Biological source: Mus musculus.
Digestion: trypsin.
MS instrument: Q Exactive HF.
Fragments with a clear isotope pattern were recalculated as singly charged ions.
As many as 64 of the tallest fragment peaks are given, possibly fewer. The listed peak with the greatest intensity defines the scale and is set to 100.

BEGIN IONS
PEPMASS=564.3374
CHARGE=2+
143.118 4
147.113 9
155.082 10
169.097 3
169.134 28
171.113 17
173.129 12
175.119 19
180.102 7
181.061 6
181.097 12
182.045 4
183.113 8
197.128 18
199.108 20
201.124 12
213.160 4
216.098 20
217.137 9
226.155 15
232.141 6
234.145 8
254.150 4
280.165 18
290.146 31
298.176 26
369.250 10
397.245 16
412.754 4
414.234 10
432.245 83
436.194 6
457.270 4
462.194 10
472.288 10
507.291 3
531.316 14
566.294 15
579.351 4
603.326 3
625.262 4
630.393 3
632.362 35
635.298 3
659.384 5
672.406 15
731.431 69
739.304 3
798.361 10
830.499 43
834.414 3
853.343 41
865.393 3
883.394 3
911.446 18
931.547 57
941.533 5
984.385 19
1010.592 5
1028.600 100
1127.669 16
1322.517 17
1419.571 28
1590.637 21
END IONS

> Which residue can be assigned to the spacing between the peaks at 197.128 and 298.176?
Peak-to-peak difference 101.048; matches threonine (T), residue mass 101.048.

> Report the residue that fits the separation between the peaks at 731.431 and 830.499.
Taking the difference yields 99.068, in agreement with valine (V), residue mass 99.068.

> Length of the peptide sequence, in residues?
Length: 11 residues.

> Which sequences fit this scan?
* VPTVVTVPTSK, 0.99

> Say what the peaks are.
147.113 = y1; 234.145 = y2; 432.245 = y4; 531.316 = y5; 632.362 = y6; 731.431 = y7; 830.499 = y8; 931.547 = y9; 1028.600 = y10; 197.128 = b2; 298.176 = b3; 397.245 = b4; 414.234 = y4-H2O; 457.270 = y9-H2O^2+; 1010.592 = y10-H2O; 280.165 = b3-H2O; 579.351 = b6-H2O; 169.134 = a2; 369.250 = a4; 1127.669 = precursor; 171.113 = internal-PT-CO; 173.129 = internal-TV-CO; 181.097 = internal-PT-H2O; 183.113 = internal-TV-H2O; 199.108 = internal-PT; 201.124 = internal-TV

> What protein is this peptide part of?
MICAL-like protein 2 (Micall2, Q3TN34), residues 447 to 457.

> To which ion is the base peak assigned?
Ion y10 is the peak at m/z 1028.600: the last 10 residues (PTVVTVPTSK), charge 1+.